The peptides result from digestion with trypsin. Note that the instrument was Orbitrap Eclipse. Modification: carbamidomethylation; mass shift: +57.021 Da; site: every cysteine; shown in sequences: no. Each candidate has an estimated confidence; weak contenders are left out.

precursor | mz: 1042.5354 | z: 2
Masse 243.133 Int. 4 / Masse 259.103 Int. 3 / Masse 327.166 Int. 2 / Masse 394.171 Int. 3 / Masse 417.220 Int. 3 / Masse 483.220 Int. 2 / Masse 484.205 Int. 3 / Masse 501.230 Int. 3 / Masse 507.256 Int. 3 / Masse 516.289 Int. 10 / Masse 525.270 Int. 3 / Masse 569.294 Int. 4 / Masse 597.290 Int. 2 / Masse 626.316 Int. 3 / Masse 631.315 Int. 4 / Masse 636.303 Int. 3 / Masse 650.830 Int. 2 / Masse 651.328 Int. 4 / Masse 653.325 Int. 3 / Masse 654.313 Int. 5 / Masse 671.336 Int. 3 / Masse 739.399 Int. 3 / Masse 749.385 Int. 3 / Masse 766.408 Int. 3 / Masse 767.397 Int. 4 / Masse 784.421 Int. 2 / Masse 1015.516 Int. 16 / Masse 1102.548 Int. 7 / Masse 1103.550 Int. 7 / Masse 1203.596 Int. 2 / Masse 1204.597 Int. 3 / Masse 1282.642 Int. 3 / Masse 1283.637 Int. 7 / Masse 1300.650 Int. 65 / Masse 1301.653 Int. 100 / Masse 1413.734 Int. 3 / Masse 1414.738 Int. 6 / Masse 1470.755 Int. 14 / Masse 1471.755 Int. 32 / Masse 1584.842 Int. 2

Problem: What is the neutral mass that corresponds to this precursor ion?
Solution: Multiplying (m/z − 1.00728) by 2 gives a neutral mass of 2083.056 Da.

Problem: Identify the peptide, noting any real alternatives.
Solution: LESNGIGLPTSPSSLDVQNR
Probability correct: 99%

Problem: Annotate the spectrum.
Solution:
b2: 243.133
internal SNG: 259.103
y3: 417.220
b5-H2O: 483.220
b5-NH3: 484.205
b5: 501.230
y4: 516.289
b6-NH3: 597.290
y5: 631.315
y12 2+: 650.830
b7-H2O: 653.325
b7-NH3: 654.313
b7: 671.336
b8-H2O: 766.408
b8-NH3: 767.397
b8: 784.421
y9: 1015.516
y10: 1102.548
y10 isotope: 1103.550
y11: 1203.596
y11 isotope: 1204.597
y12-H2O: 1282.642
y12: 1300.650
y12 isotope: 1301.653
y13: 1413.734
y14: 1470.755

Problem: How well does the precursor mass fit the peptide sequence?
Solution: Since the calculated m/z is 1042.5346, the error works out to +0.8 ppm.

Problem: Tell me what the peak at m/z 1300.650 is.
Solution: That's y12 at m/z 1300.650, in other words the last 12 residues (PTSPSSLDVQNR), charge 1+.